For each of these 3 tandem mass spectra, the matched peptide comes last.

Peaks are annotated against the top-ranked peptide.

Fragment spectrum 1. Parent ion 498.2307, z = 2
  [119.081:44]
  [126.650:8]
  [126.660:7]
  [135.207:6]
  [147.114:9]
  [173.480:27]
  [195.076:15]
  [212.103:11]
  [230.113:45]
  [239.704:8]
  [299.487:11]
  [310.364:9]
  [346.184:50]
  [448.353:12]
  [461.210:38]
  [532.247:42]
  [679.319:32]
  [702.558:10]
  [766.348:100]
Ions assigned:
* 346.18 = y3
* 461.21 = y4
* 532.25 = y5
* 679.32 = y6
* 766.35 = y7
* 230.11 = b2
* 212.10 = b2-H2O
Peptide: TQSFAN[+0.9840]GNR
Match probability: 0.98
Modified residues: deamidation on N6
Calculated mass: 994.4468 Da
Source protein: VWFA domain-containing protein (MEDL_33389, A0A8S3SHF2)

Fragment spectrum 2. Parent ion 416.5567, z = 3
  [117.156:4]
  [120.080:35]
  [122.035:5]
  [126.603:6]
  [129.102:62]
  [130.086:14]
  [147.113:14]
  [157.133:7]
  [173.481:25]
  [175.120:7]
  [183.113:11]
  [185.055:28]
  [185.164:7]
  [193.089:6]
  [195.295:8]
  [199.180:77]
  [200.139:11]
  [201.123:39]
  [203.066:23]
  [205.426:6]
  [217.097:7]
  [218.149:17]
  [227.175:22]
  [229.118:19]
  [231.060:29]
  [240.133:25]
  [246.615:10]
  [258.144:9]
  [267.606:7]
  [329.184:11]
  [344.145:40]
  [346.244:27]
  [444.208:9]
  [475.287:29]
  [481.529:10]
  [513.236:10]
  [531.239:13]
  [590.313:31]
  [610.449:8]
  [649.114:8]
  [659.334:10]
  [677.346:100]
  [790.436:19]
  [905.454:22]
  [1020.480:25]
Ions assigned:
* 147.11 = y1
* 218.15 = y2
* 346.24 = y3
* 475.29 = y4
* 590.31 = y5
* 677.35 = y6
* 790.44 = y7
* 905.45 = y8
* 1020.48 = y9
* 227.18 = b2
* 129.10 = y1-H2O
* 130.09 = y1-NH3
* 200.14 = y2-H2O
* 201.12 = y2-NH3
* 659.33 = y6-H2O
* 199.18 = a2
* 185.06 = int. SD-H2O
* 203.07 = int. SD
* 229.12 = int. ID
* 231.06 = int. DD
* 240.13 = int. EK-H2O
* 258.14 = int. EK
* 329.18 = int. EKA
* 344.15 = int. IDD
* 444.21 = int. DEKA
Peptide: IIDDLSDEKAK selected as M+1
Match probability: 0.99
Modified residues: none
Calculated mass: 1245.6452 Da
Source protein: Uncharacterized protein (MEDL_49925, A0A8S3TVE5)

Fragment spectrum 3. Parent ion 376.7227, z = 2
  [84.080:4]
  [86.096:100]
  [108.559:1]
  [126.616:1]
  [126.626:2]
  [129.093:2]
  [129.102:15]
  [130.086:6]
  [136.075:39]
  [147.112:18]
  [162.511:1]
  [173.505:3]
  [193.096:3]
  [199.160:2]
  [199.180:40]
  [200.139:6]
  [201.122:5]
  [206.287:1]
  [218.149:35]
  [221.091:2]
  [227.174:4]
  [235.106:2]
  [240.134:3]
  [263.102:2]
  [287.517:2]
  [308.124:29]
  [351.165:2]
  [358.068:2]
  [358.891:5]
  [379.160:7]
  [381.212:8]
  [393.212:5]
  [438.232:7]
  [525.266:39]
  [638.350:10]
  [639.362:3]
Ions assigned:
* 147.11 = y1
* 218.15 = y2
* 381.21 = y3
* 438.23 = y4
* 525.27 = y5
* 638.35 = y6
* 227.17 = b2
* 129.10 = y1-H2O
* 130.09 = y1-NH3
* 200.14 = y2-H2O
* 201.12 = y2-NH3
* 199.18 = a2
* 193.10 = int. GY-CO
* 221.09 = int. GY
* 235.11 = int. YA
* 308.12 = int. SGY
* 379.16 = int. SGYA
* 84.08 = K-NH3 immonium
* 86.10 = L/I immonium
* 136.08 = Y immonium
Peptide: IISGYAK selected as M+1
Match probability: 0.99
Modified residues: none
Calculated mass: 750.4276 Da
Source protein: Transglutaminase-like domain-containing protein (MEDL_2369, A0A8S3PUC9)

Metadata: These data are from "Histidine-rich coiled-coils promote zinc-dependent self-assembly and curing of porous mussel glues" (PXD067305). Organism of origin: Mytilus edulis. Protease for the digest: trypsin. Instrument used: Orbitrap Fusion.